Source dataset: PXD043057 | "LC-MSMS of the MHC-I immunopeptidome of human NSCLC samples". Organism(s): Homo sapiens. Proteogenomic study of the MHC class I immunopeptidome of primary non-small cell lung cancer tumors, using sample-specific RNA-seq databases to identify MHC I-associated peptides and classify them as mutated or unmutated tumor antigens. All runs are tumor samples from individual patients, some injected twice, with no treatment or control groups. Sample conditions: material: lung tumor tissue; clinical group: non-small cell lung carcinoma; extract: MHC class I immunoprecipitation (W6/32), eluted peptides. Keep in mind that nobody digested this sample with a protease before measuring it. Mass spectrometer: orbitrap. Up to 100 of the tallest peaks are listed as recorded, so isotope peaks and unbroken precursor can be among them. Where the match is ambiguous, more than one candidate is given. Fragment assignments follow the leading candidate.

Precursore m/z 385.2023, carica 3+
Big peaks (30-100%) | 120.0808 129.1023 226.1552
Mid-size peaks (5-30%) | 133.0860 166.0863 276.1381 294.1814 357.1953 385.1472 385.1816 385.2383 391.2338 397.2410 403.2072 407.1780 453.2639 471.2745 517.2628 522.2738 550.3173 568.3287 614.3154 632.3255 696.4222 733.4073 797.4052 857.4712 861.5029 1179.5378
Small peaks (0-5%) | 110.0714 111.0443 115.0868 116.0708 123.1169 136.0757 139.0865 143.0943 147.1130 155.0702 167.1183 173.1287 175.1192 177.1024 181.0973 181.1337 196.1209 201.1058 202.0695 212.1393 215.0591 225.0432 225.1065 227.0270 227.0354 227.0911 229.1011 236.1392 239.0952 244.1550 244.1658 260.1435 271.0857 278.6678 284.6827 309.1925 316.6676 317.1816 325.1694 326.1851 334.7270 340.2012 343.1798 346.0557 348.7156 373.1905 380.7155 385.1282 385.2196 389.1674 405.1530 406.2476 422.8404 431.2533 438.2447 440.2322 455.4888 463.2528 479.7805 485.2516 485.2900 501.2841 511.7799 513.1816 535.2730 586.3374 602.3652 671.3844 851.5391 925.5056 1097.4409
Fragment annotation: 166.0863 [y1 +F], 294.1814 [y2 +K], 391.2338 [y3 +P], 196.1209 [y3++], 522.2738 [y4 +M], 797.4052 [y6 +M(ox)K], 925.5056 [y7 +K], 463.2528 [y7++], 511.7799 [y8++ +P], 229.1011 [b2 +MP], 357.1953 [b3 +K], 632.3255 [b5 +M(ox)K], 316.6676 [b5++], 733.4073 [y6-CH4SO], 861.5029 [y7-CH4SO], 431.2533 [y7-CH4SO++], 479.7805 [y8-CH4SO++], 440.2322 [b4-CH4SO], 568.3287 [b5-CH4SO], 614.3154 [b5-H2O], 201.1058 [a2], 373.1905 [int. PKM(ox)], 407.1780 [int. M(ox)KM], 485.2900 [int. KMPK], 501.2841 [int. PKM(ox)K], 535.2730 [int. KM(ox)KM], 120.0808 [imm(F)]
Call: MPKM(ox)KMPKF [0.99]
PTMs: oxidation on M4; Molecular formula: C52H88N12O11S3; Precursor mass error: -0.6 ppm; Explained intensity: 35%; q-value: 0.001; Source protein: Neuroblast differentiation-associated protein AHNAK (AHNAK, Q09666); Species: Homo sapiens; Residues whose order the peaks leave open: M4-K5